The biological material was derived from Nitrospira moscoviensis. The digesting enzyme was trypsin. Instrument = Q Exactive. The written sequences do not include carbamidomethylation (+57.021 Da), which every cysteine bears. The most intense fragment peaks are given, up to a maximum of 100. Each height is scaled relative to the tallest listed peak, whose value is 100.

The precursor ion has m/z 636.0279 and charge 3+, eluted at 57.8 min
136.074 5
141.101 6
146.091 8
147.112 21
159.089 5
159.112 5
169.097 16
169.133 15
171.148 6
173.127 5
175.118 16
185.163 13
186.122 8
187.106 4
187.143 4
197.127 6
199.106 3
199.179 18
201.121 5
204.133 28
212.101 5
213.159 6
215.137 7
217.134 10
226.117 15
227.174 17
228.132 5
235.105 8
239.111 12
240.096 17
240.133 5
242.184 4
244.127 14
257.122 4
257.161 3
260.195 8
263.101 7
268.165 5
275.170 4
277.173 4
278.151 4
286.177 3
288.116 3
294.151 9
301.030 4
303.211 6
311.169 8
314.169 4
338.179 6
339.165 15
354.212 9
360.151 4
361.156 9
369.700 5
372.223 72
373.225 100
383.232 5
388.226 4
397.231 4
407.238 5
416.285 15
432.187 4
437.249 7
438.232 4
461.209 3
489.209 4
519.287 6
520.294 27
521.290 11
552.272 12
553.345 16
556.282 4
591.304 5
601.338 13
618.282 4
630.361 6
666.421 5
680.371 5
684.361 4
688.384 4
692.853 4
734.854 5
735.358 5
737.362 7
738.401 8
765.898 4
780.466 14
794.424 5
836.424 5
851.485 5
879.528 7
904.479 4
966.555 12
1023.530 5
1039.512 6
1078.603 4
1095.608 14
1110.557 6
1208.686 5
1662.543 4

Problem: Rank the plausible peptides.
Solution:
1) QQVVDKIESVNLHGVLK [99%]

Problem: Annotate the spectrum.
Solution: y1 (147.112) | b2-H2O (239.111) | b2-NH3 (240.096) | y2-H2O (242.184) | b2 (257.122) | y2 (260.195) | y5^2+ (277.173) | HGV internal (294.151) | VVD internal (314.169) | b3-H2O (338.179) | b3-NH3 (339.165) | b7-H2O^2+ (397.231) | LHGV internal (407.238) | y4 (416.285) | b4-H2O (437.249) | b4-NH3 (438.232) | b5-H2O (552.272) | y5 (553.345) | precursor-NH3^3+ (630.361) | y6 (666.421) | b6-H2O (680.371) | b14-NH3^2+ (765.898) | y7 (780.466) | b7-NH3 (794.424) | y8 (879.528) | y9 (966.555) | y10-NH3 (1078.603) | y10 (1095.608) | y11 (1208.686)